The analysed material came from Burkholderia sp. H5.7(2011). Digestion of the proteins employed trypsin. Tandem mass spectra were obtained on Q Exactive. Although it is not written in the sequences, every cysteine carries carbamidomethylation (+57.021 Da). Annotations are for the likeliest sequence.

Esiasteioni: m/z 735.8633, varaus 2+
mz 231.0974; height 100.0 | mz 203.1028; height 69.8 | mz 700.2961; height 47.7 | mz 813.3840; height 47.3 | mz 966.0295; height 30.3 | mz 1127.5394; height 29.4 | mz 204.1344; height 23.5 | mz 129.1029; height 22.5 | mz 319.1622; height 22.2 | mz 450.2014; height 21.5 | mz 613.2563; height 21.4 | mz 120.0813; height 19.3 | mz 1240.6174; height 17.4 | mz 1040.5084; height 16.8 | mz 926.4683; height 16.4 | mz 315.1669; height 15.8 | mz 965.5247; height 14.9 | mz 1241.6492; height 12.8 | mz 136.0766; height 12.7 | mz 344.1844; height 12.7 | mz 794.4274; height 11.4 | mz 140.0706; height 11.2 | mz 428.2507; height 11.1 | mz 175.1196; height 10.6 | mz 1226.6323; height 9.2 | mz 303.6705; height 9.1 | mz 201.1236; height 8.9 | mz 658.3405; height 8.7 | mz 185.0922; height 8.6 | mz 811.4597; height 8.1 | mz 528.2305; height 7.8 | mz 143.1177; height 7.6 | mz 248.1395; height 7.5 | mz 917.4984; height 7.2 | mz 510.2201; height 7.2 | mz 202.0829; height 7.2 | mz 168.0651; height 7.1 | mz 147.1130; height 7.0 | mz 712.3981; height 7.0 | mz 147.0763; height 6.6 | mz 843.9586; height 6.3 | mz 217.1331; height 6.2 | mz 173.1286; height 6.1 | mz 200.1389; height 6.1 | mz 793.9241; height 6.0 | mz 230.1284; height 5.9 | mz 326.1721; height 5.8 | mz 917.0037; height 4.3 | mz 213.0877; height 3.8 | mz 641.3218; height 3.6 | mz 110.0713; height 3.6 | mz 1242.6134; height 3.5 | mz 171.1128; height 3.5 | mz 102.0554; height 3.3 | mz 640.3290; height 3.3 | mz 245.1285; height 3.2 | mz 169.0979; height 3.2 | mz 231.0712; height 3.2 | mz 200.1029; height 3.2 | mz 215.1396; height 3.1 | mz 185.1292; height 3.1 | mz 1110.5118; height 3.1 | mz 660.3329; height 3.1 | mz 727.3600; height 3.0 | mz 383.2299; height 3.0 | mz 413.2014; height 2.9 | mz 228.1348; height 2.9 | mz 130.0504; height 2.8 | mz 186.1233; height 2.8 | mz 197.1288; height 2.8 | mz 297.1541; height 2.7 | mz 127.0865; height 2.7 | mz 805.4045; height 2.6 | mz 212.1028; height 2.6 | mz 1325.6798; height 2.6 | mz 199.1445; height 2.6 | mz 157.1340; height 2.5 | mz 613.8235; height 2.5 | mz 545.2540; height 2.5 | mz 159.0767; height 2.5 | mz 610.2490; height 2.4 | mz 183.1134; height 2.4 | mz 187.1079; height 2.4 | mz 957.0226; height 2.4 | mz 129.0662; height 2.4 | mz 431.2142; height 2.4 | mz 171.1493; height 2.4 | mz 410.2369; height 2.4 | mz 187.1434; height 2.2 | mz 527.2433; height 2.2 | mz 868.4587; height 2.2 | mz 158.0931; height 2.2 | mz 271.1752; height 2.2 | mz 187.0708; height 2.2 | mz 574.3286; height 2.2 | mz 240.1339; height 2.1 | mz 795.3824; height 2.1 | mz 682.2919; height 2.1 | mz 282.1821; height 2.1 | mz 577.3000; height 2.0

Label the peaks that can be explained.
y1	147.1130
y2	204.1344
y3	319.1622
y4	450.2014
y6	700.2961
y7	813.3840
y8	926.4683
y9	1040.5084
y10	1127.5394
y11	1240.6174
b2	231.0974
b3	344.1844
b4	431.2142
b5	545.2540
b6	658.3405
y1-H2O	129.1029
y2-H2O	186.1233
y2-NH3	187.1079
y6-H2O	682.2919
y10-NH3	1110.5118
b2-H2O	213.0877
b3-H2O	326.1721
b4-H2O	413.2014
b5-H2O	527.2433
b5-NH3	528.2305
b6-H2O	640.3290
a2	203.1028
internal LS-CO	173.1286
internal LS-H2O	183.1134
internal NL-CO	200.1389
internal LS	201.1236
internal SN	202.0829
internal NL	228.1348
internal LSN-H2O	297.1541
internal LSN	315.1669
internal LSNL	428.2507
Imm-E	102.0554
Imm-Y	136.0766

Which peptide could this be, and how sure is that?
TELSNLLSYMDGK (prob. 0.99)

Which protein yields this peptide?
Type VI secretion system (tssB-6, A0AAE8NBT6, Burkholderia cepacia), residues 131 to 143; number of other genes with the same peptide: 15.